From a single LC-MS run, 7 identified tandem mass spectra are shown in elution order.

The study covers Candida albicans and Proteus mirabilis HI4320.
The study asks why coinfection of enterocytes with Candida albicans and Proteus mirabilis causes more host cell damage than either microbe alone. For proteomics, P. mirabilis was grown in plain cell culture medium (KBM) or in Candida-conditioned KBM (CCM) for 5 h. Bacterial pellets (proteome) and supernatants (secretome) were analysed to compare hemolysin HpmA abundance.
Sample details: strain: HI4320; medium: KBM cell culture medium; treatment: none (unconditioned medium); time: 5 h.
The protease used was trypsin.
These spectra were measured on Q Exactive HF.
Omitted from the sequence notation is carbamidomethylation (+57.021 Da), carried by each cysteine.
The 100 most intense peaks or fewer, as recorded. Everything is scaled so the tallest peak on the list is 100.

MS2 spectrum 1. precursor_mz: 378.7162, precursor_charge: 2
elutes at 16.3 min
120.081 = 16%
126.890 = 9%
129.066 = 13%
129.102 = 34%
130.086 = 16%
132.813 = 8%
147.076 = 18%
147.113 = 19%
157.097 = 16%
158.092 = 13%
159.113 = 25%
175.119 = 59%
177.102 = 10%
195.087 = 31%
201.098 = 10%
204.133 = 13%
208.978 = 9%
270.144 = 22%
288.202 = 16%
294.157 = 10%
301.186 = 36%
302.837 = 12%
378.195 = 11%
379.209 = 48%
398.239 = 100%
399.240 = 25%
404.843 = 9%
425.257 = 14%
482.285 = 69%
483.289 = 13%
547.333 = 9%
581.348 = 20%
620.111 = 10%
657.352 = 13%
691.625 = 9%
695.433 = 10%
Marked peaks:
mz,ion
129.10,a2
130.09,y1-NH3
147.11,y1
157.10,b2
204.13,y2
301.19,y3
398.24,y4
399.24,y4+i
657.35,y7
Sequence: VGTTPPGK (very high, 99%)
Species: Proteus mirabilis; Residues the ladder does not order: none

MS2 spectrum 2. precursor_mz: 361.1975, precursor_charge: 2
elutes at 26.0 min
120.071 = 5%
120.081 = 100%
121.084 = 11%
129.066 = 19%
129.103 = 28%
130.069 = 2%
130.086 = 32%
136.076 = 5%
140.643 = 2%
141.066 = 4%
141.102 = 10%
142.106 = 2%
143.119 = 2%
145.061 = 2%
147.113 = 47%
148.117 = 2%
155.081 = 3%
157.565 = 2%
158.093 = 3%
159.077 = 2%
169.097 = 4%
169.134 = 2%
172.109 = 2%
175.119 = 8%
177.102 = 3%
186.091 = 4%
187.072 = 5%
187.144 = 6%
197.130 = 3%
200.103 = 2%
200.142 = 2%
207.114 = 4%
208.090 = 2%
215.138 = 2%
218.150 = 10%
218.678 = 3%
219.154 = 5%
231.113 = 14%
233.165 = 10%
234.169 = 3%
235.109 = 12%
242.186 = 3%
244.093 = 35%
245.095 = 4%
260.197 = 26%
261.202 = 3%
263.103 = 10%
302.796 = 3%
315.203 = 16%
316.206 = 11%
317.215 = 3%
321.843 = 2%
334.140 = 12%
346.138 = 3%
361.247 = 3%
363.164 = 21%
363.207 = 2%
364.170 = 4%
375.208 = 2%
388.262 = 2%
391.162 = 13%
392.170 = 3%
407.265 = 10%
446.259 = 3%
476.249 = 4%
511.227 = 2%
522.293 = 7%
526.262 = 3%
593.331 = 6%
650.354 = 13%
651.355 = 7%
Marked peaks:
mz,ion
120.08,immonium F
121.08,immonium F+i
129.07,b2
129.10,y1-H2O
130.07,b2+i
130.09,y1-NH3
147.11,y1
148.12,y1+i
159.08,int(AD-CO)
172.11,a3
187.07,int(AD)
200.10,b3
235.11,int(DF-CO)
242.19,y2-H2O
244.09,int(GAD)
245.10,int(GAD)+i
260.20,y2
261.20,y2+i
263.10,int(DF)
334.14,int(ADF)
391.16,int(GADF)
407.27,y3
522.29,y4
593.33,y5
650.35,y6
651.36,y6+i
Sequence: AGADFIK (very high, 99%)
Species: Proteus mirabilis; Residues the ladder does not order: none

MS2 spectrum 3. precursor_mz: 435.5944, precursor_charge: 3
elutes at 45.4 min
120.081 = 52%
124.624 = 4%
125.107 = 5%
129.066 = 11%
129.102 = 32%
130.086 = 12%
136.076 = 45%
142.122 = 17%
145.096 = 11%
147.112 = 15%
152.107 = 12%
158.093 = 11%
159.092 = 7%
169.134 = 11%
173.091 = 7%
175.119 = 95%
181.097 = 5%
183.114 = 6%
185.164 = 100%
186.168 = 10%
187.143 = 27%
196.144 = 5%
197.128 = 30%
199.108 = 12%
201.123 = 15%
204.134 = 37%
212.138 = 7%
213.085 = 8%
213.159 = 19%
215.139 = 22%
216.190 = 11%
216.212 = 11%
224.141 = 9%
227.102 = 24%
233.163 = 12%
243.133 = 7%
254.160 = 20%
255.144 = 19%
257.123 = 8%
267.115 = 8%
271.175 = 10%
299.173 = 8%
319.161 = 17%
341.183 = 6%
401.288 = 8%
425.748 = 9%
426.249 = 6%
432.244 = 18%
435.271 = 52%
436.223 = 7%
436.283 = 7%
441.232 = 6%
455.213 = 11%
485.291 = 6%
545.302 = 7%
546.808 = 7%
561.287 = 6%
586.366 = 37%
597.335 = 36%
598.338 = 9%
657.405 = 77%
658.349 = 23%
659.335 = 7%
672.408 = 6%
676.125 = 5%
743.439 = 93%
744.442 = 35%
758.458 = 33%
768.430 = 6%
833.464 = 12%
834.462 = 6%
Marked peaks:
mz,ion
158.09,y1-NH3
175.12,y1
185.16,a2
186.17,a2+i
213.16,b2
299.17,y5²⁺
425.75,y7²⁺
426.25,y7²⁺+i
546.81,y9²⁺
597.34,y5
598.34,y5+i
833.46,y7-NH3
834.46,y7-NH3+i
Sequence: LVIEPRPPVER (high, 90%)
Species: Proteus mirabilis; Residues the ladder does not order: L1-V2, I3-E4, P5-R6, P7-E10

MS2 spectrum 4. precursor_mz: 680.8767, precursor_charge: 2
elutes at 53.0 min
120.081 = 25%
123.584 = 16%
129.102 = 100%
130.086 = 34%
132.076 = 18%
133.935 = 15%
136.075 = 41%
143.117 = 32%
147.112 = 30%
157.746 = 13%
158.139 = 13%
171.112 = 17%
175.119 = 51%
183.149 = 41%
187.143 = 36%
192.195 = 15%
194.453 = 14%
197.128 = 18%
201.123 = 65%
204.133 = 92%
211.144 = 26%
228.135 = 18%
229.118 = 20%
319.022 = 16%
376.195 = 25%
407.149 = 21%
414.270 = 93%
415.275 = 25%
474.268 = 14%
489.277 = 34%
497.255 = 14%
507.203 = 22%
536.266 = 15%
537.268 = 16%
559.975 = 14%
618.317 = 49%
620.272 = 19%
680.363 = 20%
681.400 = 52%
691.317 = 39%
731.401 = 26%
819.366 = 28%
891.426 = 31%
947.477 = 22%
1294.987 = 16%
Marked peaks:
mz,ion
129.10,y1-H2O
130.09,y1-NH3
136.08,immonium Y
147.11,y1
204.13,y2
211.14,b2-NH3
414.27,y4
415.28,y4+i
947.48,b8
Sequence: KVENYVVDPLGK (high, 90%)
Species: Proteus mirabilis; Residues the ladder does not order: K1-D8, P9-L10

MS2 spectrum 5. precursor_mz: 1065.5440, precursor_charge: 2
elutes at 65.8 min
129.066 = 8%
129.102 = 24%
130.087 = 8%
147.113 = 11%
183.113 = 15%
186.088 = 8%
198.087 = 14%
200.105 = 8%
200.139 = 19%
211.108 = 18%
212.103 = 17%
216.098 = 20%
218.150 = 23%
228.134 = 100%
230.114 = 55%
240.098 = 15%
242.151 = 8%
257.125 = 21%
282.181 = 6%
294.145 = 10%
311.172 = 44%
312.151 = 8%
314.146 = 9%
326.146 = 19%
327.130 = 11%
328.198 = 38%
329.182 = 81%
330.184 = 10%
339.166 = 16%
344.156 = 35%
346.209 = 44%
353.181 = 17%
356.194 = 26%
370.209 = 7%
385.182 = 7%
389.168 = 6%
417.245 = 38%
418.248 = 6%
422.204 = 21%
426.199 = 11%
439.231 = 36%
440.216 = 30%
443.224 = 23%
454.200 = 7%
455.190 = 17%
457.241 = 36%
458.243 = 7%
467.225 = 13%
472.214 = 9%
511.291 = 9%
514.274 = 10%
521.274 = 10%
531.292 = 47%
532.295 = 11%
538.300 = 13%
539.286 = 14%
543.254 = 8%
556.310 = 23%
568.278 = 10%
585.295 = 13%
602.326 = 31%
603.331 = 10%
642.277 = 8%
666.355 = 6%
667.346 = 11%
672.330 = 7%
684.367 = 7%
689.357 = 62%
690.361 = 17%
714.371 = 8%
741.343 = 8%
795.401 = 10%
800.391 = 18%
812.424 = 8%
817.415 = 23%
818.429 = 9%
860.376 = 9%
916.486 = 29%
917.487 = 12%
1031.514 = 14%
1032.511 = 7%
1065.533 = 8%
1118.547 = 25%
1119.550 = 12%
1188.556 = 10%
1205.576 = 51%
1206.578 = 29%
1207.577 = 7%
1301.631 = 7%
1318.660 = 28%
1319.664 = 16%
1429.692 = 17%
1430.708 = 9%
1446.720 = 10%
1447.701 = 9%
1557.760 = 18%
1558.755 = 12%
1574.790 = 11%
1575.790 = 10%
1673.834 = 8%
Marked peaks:
mz,ion
129.10,y1-H2O
130.09,y1-NH3
147.11,y1
186.09,int(AN)
198.09,int(NT-H2O)
200.11,int(AQ)
200.14,a2
211.11,b2-NH3
212.10,int(TQ-H2O)
216.10,int(NT)
218.15,y2
228.13,b2
230.11,int(TQ)
242.15,int(QL)
257.13,int(QQ)
311.17,b3-H2O
314.15,int(NAQ)
326.15,int(NTQ-H2O)
328.20,y3-H2O
329.18,b3
330.18,b3+i
344.16,int(NTQ)
346.21,y3
356.19,int(QVQ)
370.21,int(QQL)
385.18,int(ANAQ)
389.17,int(SSDV)
417.25,y4
418.25,y4+i
439.23,b4-H2O
440.22,b4-NH3
443.22,int(NTQV)
457.24,b4
458.24,b4+i
531.29,y5
532.30,y5+i
538.30,b5-H2O
539.29,b5-NH3
556.31,b5
585.30,y6-NH3
602.33,y6
603.33,y6+i
666.36,b6-H2O
667.35,b6-NH3
672.33,y7-NH3
684.37,b6
689.36,y7
690.36,y7+i
795.40,b7-NH3
800.39,y8-NH3
812.42,b7
817.42,y8
916.49,y9
917.49,y9+i
1031.51,y10
1032.51,y10+i
1118.55,y11
1119.55,y11+i
1188.56,y12-NH3
1205.58,y12
1206.58,y12+i
1207.58,y12+2i
1301.63,y13-NH3
1318.66,y13
1319.66,y13+i
1429.69,y14-NH3
1446.72,y14
1557.76,y15-NH3
1558.76,y15-NH3+i
1574.79,y15
1575.79,y15+i
1673.83,y16
Sequence: LNTQVQQLSSDVQSANAQAK (very high, 99%)
Species: Proteus mirabilis; Residues the ladder does not order: L1-N2

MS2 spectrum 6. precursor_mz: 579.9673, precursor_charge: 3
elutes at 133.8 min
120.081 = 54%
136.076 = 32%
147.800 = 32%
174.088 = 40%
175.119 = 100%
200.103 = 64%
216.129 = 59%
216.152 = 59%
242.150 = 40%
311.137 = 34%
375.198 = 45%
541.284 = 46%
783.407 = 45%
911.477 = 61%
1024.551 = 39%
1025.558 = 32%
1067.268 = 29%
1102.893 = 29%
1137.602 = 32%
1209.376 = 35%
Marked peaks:
mz,ion
174.09,a2
175.12,y1
541.28,y4
783.41,y6
911.48,y7
1024.55,y8
1025.56,y8+i
Sequence: NSEAQALLQELTQHR (high, 90%)
Species: Proteus mirabilis; Residues the ladder does not order: N1-L7, E10-L11, T12-H14

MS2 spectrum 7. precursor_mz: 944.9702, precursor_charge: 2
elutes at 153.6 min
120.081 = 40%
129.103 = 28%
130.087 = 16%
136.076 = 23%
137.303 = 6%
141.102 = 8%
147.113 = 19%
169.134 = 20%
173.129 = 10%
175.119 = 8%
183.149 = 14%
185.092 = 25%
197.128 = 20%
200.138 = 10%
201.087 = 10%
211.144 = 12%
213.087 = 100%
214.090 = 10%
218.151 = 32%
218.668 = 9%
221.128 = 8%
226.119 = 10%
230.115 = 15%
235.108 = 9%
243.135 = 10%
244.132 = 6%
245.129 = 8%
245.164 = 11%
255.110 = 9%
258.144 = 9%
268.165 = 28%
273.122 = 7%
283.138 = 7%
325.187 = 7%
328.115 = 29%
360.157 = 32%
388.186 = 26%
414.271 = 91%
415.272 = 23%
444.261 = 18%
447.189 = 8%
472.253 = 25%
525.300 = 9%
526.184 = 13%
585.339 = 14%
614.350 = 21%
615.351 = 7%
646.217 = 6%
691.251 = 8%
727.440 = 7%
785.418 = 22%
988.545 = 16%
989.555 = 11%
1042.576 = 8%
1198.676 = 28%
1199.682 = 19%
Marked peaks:
mz,ion
120.08,immonium F
129.10,y1-H2O
130.09,y1-NH3
147.11,y1
200.14,y2-H2O
218.15,y2
268.17,int(PLG)
325.19,int(PLGG)
328.12,int(DPD)
360.16,int(PDF)
414.27,y4
415.27,y4+i
472.25,int(PLGGF)
525.30,y5-H2O
526.18,b5-H2O
585.34,int(PLGGFI)
614.35,y6
615.35,y6+i
691.25,b6
727.44,y7
988.55,y10
989.56,y10+i
1198.68,y12
1199.68,y12+i
Sequence: ESDPDFPLGGFIAEPVAK (high, 90%)
Species: Proteus mirabilis; Residues the ladder does not order: E1-F6, P7-L8, G9-F11, A13-E14, P15-V16